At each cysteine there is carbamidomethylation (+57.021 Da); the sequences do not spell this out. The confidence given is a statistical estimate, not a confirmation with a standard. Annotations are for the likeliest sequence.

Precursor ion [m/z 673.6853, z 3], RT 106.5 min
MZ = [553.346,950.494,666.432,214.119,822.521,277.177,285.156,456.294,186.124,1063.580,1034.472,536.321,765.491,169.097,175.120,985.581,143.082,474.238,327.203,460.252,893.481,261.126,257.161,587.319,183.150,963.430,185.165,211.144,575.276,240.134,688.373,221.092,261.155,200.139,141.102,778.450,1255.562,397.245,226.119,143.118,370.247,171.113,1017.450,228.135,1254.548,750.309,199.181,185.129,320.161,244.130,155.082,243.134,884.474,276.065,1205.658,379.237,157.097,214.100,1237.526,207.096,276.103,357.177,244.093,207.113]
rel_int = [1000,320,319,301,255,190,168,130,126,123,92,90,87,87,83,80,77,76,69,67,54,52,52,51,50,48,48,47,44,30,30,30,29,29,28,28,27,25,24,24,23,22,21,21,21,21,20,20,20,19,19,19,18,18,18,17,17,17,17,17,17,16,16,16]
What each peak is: 157.097 = internal GV; 175.120 = y1; 183.150 = internal LP-CO; 185.129 = internal IA; 186.124 = a2; 211.144 = internal LP; 214.119 = b2; 221.092 = internal YG; 261.126 = internal IM[+15.9949]; 276.065 = internal CD; 277.177 = y5 2+; 320.161 = internal YGV; 327.203 = b3; 379.237 = internal PPIA; 456.294 = y4; 474.238 = b4; 536.321 = y5-NH3; 553.346 = y5; 587.319 = b5; 666.432 = y6; 688.373 = b6; 765.491 = y7; 822.521 = y8; 963.430 = b8; 985.581 = y9; 1017.450 = b9-NH3; 1034.472 = b9; 1237.526 = b11-NH3; 1254.548 = b11; 1255.562 = b11 13C
Sequence: NVIM[+15.9949]LTCDAYGVLPPIAR (99%)
Theoretical neutral mass: 2018.0329 Da | Precursor error: +0.6 ppm | Explained intensity: 69% | Cleavages seen: 13 of 17 | Protein match: Phosphoenolpyruvate carboxykinase (ATP) (pckA, A1B5Z2) | Position in protein: 346-363 | Order taken from the database: N1-V2, C7-D8, P15-A17
Likely co-fragmented peptide: AAAAIGDLETLFR, 2+, precursor 674.37. Ions: 143.082 = b2; 285.156 = b4; 778.450 = y6; 950.494 = y8; 1063.580 = y9; 1205.658 = y11

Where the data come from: The sample originates from Paracoccus denitrificans PD1222. Sample conditions: strain: PD1222; material: cells; time: mid-exponential phase; extract: SDS lysate, tryptic peptides (SP3). Proteins were digested with trypsin. Acquisition was done on Q Exactive.